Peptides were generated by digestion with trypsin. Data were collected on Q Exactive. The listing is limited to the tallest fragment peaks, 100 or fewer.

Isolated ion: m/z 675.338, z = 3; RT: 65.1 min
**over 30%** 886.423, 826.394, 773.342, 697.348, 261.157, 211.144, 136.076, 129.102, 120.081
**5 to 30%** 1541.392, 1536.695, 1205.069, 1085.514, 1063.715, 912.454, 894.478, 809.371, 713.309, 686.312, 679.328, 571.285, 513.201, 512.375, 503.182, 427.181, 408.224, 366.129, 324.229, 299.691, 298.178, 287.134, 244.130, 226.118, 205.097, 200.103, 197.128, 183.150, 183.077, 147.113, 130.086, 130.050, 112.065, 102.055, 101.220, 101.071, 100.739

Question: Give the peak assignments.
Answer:
* 147.113 = y1 +K
* 261.157 = y2 +N
* 408.224 = y3 +F
* 571.285 = y4 +Y
* 686.312 = y5 +D
* 773.342 = y6 +S
* 886.423 = y7 +L
* 1085.514 = y9 +AQ
* 211.144 = b2 +LP
* 324.229 = b3 +I
* 697.348 = b7
* 826.394 = b8 +E
* 129.102 = y1-H2O
* 130.086 = y1-NH3
* 244.130 = y2-NH3
* 679.328 = b7-H2O
* 809.371 = b8-NH3
* 183.150 = a2
* 200.103 = internal AQ
* 298.178 = internal PIS
* 366.129 = internal SDY
* 513.201 = internal SDYF
* 101.071 = imm. Q
* 102.055 = imm. E
* 120.081 = imm. F
* 136.076 = imm. Y

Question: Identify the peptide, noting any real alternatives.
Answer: LPISGNDEIAQLSDYFNK 99%

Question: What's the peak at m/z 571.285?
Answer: m/z 571.285 corresponds to y4, i.e. the last 4 residues (YFNK), charge 1+.

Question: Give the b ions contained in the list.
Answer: b2, b3, b7 and b8.

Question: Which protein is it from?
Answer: Methyl-accepting chemotaxis protein (TPE_1170, S5ZU28, Treponema pedis), residues 320 to 337.